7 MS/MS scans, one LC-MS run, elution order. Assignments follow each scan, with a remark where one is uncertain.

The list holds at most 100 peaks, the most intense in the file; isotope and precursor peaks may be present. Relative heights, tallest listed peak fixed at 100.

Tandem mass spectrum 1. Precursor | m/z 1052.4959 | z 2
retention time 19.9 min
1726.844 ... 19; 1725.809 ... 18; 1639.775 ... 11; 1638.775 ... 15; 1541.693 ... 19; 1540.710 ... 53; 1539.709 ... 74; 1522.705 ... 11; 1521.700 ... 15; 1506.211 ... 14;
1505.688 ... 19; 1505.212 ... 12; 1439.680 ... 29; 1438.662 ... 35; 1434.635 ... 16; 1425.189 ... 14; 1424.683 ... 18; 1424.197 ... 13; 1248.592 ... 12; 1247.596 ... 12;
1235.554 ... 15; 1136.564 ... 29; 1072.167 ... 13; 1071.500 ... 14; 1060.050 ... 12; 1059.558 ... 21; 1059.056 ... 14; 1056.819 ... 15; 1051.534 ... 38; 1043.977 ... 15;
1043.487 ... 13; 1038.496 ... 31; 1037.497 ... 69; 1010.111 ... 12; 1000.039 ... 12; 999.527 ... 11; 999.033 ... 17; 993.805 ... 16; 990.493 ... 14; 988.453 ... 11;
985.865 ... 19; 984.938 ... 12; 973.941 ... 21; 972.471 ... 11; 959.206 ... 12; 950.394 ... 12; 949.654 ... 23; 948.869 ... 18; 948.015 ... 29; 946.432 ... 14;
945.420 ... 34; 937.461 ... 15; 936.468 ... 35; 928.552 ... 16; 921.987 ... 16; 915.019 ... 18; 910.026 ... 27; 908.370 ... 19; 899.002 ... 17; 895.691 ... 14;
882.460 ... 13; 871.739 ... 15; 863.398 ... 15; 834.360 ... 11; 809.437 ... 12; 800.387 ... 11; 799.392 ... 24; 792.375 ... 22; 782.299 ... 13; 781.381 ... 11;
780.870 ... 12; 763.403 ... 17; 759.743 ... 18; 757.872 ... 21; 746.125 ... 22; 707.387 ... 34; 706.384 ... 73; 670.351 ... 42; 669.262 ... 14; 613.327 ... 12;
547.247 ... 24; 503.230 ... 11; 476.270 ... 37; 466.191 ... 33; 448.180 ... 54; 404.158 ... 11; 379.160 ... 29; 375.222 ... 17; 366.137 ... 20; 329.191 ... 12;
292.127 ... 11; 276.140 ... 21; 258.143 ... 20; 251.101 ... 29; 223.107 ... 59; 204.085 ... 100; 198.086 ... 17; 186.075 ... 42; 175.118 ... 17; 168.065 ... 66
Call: SYQSVTC[+71.0371]QVTHEGHTVEK, 0.90
Modified residues: propionamide on C7 | Chemical formula: C88H138N26O32S | Order not shown by the fragments: S1-Y2, C7-Q8, T10-H11, V16-K18
Peak labels: y3 375.222, y4 476.270, y5 613.327, y6 670.351, y7 799.392, y9 1037.497, y10 1136.564, y12 1438.662, y13 1539.709, y14 1638.775, y15 1725.809, y15++ 863.398, b2 251.101, b3 379.160, b4 466.191, b12 1434.635, y2-H2O 258.143, y7-H2O 781.381, y11-NH3 1247.596, y13-H2O 1521.700, b4-H2O 448.180, b5-H2O 547.247, b8-H2O 950.394, a2 223.107, precursor-H2O++ 1043.487, internal-TC[+71.0371]Q 404.158, internal-VTC[+71.0371]Q 503.230, y9 isotope 1038.496, y11-NH3 isotope 1248.592, y13-H2O isotope 1522.705, y13 isotope 1540.710, y14 isotope 1639.775

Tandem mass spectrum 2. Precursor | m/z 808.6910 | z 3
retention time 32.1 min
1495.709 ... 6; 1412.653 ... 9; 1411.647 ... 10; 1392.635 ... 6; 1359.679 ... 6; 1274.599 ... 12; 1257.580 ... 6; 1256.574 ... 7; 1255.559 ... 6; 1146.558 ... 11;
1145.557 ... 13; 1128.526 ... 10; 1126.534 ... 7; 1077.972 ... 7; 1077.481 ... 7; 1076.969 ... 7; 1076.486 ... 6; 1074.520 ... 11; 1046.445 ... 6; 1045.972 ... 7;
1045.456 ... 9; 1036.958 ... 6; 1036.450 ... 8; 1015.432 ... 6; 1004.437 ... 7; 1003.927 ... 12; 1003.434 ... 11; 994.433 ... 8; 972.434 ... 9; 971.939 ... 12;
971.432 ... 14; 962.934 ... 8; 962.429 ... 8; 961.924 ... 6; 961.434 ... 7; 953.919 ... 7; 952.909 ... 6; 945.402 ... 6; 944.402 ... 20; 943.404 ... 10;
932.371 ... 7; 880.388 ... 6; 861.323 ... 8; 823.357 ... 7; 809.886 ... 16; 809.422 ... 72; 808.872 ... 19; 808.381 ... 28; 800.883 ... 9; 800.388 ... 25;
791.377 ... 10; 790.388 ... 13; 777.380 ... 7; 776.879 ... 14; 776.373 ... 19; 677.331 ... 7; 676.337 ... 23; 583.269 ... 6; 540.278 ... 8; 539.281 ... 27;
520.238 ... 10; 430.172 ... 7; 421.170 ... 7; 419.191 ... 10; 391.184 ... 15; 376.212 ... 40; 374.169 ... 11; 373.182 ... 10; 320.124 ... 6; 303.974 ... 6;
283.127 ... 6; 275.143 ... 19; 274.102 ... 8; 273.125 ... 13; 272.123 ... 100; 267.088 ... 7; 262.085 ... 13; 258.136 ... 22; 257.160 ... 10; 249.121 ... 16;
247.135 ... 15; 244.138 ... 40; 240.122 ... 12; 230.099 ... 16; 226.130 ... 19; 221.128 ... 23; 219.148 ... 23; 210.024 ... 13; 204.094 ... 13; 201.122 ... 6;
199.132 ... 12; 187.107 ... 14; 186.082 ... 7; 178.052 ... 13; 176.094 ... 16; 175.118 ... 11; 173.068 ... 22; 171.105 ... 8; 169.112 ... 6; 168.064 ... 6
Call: GDVFTC[+57.0215]SVM[+15.9949]HEAFHNHYTQK, 0.75
Peak labels: y3 376.212, y4 539.281, y5 676.337, y6 790.388, y8 1074.520, y9 1145.557, y10 1274.599, y11 1411.647, y15++ 952.909, y16++ 1003.434, y17++ 1076.969, b3 272.123, b4 419.191, b5 520.238, b16++ 943.404, y2-H2O 257.160, y9-NH3 1128.526, y10-H2O 1256.574, y15-NH3++ 944.402, y16-CH4SO++ 971.432, y16-H2O++ 994.433, b3 isotope 273.125, y16-CH4SO++ isotope 971.939, y16-CH4SO++ 2nd isotope 972.434, y16++ isotope 1003.927, y16++ 2nd isotope 1004.437, y9 isotope 1146.558, y10-H2O isotope 1257.580, y11 isotope 1412.653

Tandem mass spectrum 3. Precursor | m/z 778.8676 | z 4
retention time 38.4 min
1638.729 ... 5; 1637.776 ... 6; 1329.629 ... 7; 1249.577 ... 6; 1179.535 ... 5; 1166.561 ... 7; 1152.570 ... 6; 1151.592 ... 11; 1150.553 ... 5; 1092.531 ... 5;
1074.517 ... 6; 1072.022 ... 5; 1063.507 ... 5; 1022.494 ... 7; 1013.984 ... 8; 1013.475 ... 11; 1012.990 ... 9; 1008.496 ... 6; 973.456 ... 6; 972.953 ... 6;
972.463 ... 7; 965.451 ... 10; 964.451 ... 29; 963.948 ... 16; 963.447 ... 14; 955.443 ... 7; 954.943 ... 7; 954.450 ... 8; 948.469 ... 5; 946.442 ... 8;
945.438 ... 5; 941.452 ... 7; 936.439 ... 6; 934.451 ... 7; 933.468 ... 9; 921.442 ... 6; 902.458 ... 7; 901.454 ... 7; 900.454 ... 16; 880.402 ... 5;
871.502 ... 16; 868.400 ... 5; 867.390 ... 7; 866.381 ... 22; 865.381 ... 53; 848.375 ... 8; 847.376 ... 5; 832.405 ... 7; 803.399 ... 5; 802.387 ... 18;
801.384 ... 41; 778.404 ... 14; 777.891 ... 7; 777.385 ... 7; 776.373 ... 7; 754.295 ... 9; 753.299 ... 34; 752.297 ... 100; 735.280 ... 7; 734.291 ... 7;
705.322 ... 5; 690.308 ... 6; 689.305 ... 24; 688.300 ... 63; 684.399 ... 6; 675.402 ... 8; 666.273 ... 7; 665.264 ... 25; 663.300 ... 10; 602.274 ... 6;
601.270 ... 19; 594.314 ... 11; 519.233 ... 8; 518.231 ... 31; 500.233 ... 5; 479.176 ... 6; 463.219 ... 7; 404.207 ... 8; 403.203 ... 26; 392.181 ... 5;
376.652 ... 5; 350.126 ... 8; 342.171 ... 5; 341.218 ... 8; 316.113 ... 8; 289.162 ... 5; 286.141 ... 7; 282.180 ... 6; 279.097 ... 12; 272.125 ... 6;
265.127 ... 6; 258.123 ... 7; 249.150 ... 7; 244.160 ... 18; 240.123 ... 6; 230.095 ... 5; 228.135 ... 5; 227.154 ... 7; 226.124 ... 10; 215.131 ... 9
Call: TLYDAELSQLQQDVTDTNVILSM[+15.9949]DNNR, 0.30; else C[+57.0215]LYEGETAQIQSHISDTSIILSM[+15.9949]DNNR picked at isotope +1, 0.10
Peak labels (top candidate): y2 289.162, y3 403.203, y4 518.231, y5 665.264, y6 752.297, y6++ 376.652, y7 865.381, y5-CH4SO 601.270, y6-CH4SO 688.300, y6-H2O 734.291, y7-CH4SO 801.384, y7-H2O 847.376, internal-DAE 316.113, internal-LYD 392.181, internal-LYDA 463.219, internal-YDAE 479.176, y3 isotope 404.207, y4 isotope 519.233, y5-CH4SO isotope 602.274, y5 isotope 666.273, y6-CH4SO isotope 689.305, y6-CH4SO 2nd isotope 690.308, y6 isotope 753.299, y6 2nd isotope 754.295, y7-CH4SO isotope 802.387, y7 isotope 866.381, y7 2nd isotope 867.390, y7 3rd isotope 868.400

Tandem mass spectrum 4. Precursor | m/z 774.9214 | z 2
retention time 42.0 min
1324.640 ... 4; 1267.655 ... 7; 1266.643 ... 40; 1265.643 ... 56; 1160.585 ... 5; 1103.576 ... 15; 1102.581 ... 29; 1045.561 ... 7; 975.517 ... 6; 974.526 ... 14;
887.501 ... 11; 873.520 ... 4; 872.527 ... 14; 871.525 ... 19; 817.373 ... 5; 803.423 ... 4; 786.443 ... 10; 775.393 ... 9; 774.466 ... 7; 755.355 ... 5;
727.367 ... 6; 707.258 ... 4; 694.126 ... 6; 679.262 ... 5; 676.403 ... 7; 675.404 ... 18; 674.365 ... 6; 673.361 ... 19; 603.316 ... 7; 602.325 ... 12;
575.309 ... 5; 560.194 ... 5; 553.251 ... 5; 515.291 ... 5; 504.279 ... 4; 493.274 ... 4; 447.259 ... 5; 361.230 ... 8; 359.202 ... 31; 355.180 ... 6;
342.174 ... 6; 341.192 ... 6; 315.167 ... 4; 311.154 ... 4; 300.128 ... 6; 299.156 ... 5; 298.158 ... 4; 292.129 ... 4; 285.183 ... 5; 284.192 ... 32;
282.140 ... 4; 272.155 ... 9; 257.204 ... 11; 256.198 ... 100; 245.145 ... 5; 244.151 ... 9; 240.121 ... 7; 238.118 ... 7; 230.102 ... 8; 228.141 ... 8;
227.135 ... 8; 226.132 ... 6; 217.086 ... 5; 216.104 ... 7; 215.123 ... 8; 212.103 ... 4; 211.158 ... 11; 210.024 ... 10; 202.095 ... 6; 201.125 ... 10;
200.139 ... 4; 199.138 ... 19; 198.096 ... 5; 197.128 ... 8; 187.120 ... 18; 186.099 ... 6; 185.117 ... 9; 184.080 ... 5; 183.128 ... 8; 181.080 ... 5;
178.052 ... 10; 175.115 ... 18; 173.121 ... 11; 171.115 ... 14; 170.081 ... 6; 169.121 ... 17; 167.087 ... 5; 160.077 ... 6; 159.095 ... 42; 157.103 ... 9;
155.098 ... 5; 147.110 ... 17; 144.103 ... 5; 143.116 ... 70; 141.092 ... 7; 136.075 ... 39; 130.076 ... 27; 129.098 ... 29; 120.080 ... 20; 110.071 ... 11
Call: GLIYGASTLASGVPSR, 0.75
Peak labels: y3 359.202, y5 515.291, y6 602.325, y7 673.361, y8 786.443, y10 974.526, y11 1045.561, y12 1102.581, y13 1265.643, b2 171.115, b3 284.192, b4 447.259, b5 504.279, y3-H2O 341.192, y3-NH3 342.174, a2 143.116, a3 256.198, internal-VP 197.128, internal-YGA 292.129, internal-ASGV 315.167, immonium Y 136.075, y7 isotope 674.365, y12 isotope 1103.576, y13 isotope 1266.643, y13 2nd isotope 1267.655

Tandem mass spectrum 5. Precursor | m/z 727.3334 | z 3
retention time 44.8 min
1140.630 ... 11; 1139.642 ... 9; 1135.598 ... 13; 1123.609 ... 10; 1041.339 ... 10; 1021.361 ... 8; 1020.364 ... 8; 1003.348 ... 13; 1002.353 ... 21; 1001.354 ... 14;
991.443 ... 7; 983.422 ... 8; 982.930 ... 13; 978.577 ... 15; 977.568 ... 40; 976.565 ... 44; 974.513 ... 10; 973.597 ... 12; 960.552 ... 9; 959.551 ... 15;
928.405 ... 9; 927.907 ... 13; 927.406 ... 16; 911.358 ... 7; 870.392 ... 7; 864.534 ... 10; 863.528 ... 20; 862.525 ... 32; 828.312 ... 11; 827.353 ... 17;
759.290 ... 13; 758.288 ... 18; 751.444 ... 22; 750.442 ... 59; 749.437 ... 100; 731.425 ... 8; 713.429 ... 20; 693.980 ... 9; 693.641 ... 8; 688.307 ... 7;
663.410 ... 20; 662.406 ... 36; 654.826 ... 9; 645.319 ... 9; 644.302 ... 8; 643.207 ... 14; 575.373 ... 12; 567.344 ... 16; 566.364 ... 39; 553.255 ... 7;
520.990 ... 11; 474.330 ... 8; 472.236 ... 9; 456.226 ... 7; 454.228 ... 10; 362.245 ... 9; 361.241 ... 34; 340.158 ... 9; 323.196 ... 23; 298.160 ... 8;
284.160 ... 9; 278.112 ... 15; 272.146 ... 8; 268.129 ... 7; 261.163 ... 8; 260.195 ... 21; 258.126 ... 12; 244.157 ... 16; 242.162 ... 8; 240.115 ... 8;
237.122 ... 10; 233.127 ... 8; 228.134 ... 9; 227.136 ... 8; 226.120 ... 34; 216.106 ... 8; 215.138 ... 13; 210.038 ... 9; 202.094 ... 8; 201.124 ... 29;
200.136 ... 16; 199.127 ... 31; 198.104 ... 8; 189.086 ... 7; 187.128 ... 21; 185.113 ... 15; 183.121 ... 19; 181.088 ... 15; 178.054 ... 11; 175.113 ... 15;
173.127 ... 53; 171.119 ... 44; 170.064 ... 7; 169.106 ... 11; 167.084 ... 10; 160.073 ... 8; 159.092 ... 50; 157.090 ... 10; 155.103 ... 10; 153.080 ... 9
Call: TPQNSDDC[+57.0215]TYNLSSTLTLK + a sodium ion in place of a proton (+21.982 Da) (site open), 0.90
Peak labels: y2 260.195, y3 361.241, y4 474.330, y5 575.373, y6 662.406, y7 749.437, y8 862.525, y9 976.565, y10 1139.642, y15++ 870.392, y16++ 927.406, y17++ 991.443, y18+++ 693.641, b9 1041.339, y6-NH3++ 323.196, y7-H2O 731.425, y9-NH3 959.551, y17-NH3++ 982.930, internal-PQN 340.158, y3 isotope 362.245, y6 isotope 663.410, y18+++ isotope 693.980, y7 isotope 750.442, y7 2nd isotope 751.444, y8 isotope 863.528, y8 2nd isotope 864.534, y16++ isotope 927.907, y16++ 2nd isotope 928.405, y9-NH3 isotope 960.552, y9 isotope 977.568, y9 2nd isotope 978.577

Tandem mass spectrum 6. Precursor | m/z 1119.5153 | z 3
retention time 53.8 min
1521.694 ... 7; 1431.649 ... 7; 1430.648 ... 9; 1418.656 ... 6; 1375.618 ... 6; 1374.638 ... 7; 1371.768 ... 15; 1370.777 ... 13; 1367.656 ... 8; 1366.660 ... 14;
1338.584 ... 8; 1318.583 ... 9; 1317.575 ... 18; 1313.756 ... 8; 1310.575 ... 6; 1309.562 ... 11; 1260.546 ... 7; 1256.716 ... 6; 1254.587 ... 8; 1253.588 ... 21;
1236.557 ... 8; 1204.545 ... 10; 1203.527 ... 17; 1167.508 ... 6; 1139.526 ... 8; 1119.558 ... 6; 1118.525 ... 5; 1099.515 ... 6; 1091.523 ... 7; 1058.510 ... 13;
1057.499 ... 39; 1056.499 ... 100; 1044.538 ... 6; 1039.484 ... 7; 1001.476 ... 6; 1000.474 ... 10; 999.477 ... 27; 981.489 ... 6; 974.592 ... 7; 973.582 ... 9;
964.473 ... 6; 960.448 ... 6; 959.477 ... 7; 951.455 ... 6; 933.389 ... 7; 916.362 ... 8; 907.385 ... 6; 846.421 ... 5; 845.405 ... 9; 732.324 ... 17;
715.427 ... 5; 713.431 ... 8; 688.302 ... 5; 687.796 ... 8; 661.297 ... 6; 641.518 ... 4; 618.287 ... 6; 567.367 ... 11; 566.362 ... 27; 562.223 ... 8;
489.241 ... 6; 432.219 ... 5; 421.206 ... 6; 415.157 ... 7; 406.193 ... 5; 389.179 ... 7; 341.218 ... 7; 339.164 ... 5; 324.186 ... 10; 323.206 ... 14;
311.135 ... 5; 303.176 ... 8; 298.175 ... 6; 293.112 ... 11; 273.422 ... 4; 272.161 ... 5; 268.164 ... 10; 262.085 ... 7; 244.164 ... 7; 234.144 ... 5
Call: ADNNFNKEQQNAFYEILNM[+15.9949]PNLNE[+57.0215]EQR, 0.40; else ADNNFNKEQQNAFYEILNM[+15.9949]PNLNEE[+57.0215]QR, 0.35
Peak labels (top candidate): y2 303.176, y3 432.219, y4 618.287, y5 732.324, y6 845.405, y8 1056.499, y9 1203.527, y10 1317.575, y11 1430.648, b4 415.157, b5 562.223, b8 933.389, b12++ 687.796, b13 1521.694, b15++ 907.385, y8-NH3 1039.484, y11-CH4SO 1366.660, y18-H2O++ 1139.526, b8-NH3 916.362, internal-ILN 341.218, internal-YEI 406.193, b12++ isotope 688.302, y8 isotope 1057.499, y8 2nd isotope 1058.510, y10 isotope 1318.583, y11-CH4SO isotope 1367.656, y11 isotope 1431.649

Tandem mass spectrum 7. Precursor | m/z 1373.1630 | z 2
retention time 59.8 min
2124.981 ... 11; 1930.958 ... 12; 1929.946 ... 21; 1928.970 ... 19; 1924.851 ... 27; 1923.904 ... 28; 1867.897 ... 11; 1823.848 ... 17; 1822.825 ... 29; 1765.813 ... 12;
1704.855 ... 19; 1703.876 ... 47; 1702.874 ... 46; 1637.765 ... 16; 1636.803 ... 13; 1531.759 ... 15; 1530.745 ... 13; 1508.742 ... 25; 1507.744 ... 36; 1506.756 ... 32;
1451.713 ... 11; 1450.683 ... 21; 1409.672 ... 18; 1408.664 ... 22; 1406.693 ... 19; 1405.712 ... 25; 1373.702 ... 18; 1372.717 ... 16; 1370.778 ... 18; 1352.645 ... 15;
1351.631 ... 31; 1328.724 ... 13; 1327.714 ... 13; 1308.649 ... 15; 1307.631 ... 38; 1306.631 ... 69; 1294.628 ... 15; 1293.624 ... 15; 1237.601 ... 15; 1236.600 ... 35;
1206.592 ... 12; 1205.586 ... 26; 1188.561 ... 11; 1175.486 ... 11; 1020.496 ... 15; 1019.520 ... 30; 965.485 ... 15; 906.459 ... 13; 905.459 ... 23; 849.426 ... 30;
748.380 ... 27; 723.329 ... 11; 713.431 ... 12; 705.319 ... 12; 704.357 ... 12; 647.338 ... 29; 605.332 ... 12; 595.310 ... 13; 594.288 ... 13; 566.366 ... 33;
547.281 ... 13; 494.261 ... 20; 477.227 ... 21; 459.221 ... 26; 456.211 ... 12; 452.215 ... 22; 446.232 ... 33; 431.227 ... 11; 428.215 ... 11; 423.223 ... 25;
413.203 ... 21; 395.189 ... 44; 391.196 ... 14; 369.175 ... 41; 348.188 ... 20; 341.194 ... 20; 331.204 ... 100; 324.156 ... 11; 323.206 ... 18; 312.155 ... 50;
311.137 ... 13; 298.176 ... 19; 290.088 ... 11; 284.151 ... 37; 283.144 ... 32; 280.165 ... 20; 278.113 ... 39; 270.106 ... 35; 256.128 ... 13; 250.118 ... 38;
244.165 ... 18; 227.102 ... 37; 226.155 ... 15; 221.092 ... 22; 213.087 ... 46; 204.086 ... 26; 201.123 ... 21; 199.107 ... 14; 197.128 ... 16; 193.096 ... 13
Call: YFPDVTVTWE[+57.0215]VDGTTQTTGIENSK, 0.70
Peak labels: y3 348.188, y4 477.227, y6 647.338, y7 748.380, y8 849.426, y12 1236.600, y13 1351.631, y14 1450.683, y16 1822.825, y17 1923.904, b2 311.137, b6 723.329, y4-H2O 459.221, b6-H2O 705.319, a2 283.144, y12 isotope 1237.601, y13 isotope 1352.645

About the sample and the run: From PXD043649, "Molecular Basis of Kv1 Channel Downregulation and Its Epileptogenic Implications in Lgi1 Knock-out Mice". Sample species: Mus musculus. Brain homogenate, CHAPS-solubilised, anti-Kv1.2 immunoprecipitation; proteins stacked in gel, reduced, alkylated, trypsin/LysC digested; nanoLC (Ultimate 3000) on Q Exactive. Digested with trypsin. Note that the instrument was Q Exactive.